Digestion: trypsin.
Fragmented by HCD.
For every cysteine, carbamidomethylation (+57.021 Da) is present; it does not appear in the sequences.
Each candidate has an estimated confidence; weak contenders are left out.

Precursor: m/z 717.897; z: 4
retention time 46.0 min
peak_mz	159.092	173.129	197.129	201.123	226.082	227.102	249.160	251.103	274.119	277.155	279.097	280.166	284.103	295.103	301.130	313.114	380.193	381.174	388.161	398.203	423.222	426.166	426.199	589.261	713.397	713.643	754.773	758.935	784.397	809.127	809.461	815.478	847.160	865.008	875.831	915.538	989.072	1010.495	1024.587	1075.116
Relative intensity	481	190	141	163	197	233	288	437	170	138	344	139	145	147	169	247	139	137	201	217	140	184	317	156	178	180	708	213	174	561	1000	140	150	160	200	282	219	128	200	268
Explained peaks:
  758.935 y13++
  815.478 y14++ +I
  865.008 y15++ +V
  915.538 y16++ +T
  989.072 y17++ +F
  1024.587 y18++ +A
  1075.116 y19++ +T
  754.773 y20+++ +L
  809.127 y21+++ +Y
  875.831 y23+++ +SL
  226.082 b2-H2O+
  313.114 b3-H2O+
  426.199 b4-H2O+
  589.261 b5-H2O+
  713.397 precursor-H2O++++
  713.643 precursor-NH3++++
  173.129 int SL-CO
  201.123 int SL
  249.160 int LY-CO
  277.155 int LY
  809.461 y21+++ M+1
Possible peptides:
* ENSLYLTAFTVIGIRKAFDICPLVK, probability 90%
Modifications: only the fixed ones
Elemental formula: C133H214N32O36S
Calculated mass: 2867.5619 Da
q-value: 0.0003
Neutral mass: 2867.559 Da